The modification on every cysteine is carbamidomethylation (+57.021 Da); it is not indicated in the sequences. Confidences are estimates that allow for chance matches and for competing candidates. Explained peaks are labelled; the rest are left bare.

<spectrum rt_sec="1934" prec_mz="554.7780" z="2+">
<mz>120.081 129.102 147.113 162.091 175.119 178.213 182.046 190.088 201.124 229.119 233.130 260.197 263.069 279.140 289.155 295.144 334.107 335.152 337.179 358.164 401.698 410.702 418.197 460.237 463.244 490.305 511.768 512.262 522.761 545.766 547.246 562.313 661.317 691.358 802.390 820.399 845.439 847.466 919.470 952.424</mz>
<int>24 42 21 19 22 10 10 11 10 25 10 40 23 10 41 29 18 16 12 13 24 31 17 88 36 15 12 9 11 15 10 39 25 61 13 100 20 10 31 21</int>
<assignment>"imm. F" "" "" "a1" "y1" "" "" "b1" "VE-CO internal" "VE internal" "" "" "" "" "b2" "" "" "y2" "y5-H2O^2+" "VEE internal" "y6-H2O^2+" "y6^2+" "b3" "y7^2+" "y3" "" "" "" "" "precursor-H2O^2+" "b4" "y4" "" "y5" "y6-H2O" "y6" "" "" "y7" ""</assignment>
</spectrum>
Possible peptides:
1. (ac)-FVEEVKCR, strong
Elemental formula: C48H77N13O15S
Calculated monoisotopic mass: 1107.5383 Da
Precursor mass error: +2.9 ppm
Share of listed intensity explained: 66%
Bonds covered: 7 of 7
Neutral mass: 1107.541 Da
Stretches of unproven order: none

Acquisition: Run on Orbitrap Fusion ETD, fragmented with HCD. Source: synthetic peptides.